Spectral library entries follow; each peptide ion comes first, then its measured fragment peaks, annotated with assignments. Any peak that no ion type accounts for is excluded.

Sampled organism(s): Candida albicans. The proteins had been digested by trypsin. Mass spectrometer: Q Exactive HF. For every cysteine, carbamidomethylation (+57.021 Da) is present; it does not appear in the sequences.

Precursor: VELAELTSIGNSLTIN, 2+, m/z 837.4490
133.061/57 "y1"
201.123/32 "a2"
229.118/100 "b2"
246.145/64 "y2"
314.171/40 "ELA internal"
342.202/56 "b3"
347.192/20 "y3"
413.239/27 "b4"
443.213/24 "ELAE internal"
514.286/12 "a5"
542.283/42 "b5"
627.371/14 "a6"
655.369/40 "b6"
718.372/17 "y7"
738.401/24 "b7-H2O"
756.409/33 "b7"
825.433/37 "b8-H2O"
831.454/13 "y8"
843.442/13 "b8"
938.515/51 "b9-H2O"
1214.622/13 "b12"
1215.623/15 "b12 iso1"
Assignment confidence: 99%

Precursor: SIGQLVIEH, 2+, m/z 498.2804
156.076/22 "y1"
173.128/100 "a2"
186.087/10 "GQ internal"
201.123/21 "b2"
213.158/2 "LV internal"
240.133/2 "b3-H2O"
258.143/2 "b3"
267.108/9 "y2-H2O"
285.118/16 "y2"
299.170/11 "IGQ internal"
326.241/3 "LVI internal"
360.702/3 "y6-H2O++"
398.202/23 "y3"
398.238/9 "GQLV internal"
610.354/14 "y5"
721.386/2 "y6-NH3"
738.413/2 "y6"
777.418/3 "y7-H2O"
778.405/4 "y7-NH3"
795.433/45 "y7"
Assignment confidence: 99%